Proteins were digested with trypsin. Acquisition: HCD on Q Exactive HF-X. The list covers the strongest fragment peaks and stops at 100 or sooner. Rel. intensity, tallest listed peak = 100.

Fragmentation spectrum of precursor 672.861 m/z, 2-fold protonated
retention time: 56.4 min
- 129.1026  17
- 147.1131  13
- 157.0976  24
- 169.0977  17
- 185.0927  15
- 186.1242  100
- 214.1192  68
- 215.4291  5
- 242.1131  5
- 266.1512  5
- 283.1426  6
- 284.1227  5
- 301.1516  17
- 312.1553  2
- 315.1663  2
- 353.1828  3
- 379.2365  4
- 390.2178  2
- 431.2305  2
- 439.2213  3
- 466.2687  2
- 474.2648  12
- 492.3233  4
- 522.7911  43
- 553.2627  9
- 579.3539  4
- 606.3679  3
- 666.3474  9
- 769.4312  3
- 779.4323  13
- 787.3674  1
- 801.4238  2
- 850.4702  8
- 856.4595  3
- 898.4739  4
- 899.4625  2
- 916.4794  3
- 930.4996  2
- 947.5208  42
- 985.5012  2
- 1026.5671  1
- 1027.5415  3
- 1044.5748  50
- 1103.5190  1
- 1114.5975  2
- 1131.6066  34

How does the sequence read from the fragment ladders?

From precursor m/z 672.861 and charge 2+, the neutral mass comes to 1343.707 Da.

y ladder, read from the C-terminal end, beginning with water plus a proton (19.018):
y1 147.1131: +128.0953 = K
y3 439.2213: +292.1082 = a gap that could be E + Y
y4 553.2627: +114.0414 = N
y5 666.3474: +113.0847 = L/I
y6 779.4323: +113.0849 = L/I
y7 850.4702: +71.0379 = A
y8 947.5208: +97.0506 = P
y9 1044.5748: +97.0540 = P
y10 1131.6066: +87.0318 = S
Mass difference, last y ion to MH+: 213.11 = a gap that could be G + R, or N + V

b ladder as read from the N-terminus, with a proton (1.007) as the base:
b2 214.1192: +213.1119 = a gap that could be G + R, or N + V
b3 301.1516: +87.0324 = S

What the steps support is <gap 213.1119>SPPALLN<gap 292.1082>K; they leave the rest open. Each L may be isoleucine.

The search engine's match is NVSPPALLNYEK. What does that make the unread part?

213.1119 Da is NV, whose residues add up to 213.111.
292.1082 Da is YE, whose residues add up to 292.106.
Total: 1343.709 Da calculated, 1343.707 Da from the precursor.

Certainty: 99%
Assigned peaks: 129.1026: y_1-H2O, 147.1131: y_1, 157.0976: SP-CO internal, 169.0977: PA internal, 185.0927: SP internal, 186.1242: a_2, 214.1192: b_2, 266.1512: PPA internal, 283.1426: b_3-H2O, 284.1227: b_3-NH3, 301.1516: b_3, 353.1828: SPPA internal, 379.2365: PPAL internal, 390.2178: y_6++, 439.2213: y_3, 474.2648: y_8++, 522.7911: y_9++, 553.2627: y_4, 666.3474: y_5, 779.4323: y_6, 850.4702: y_7, 930.4996: y_8-NH3, 947.5208: y_8, 1026.5671: y_9-H2O, 1027.5415: y_9-NH3, 1044.5748: y_9, 1131.6066: y_10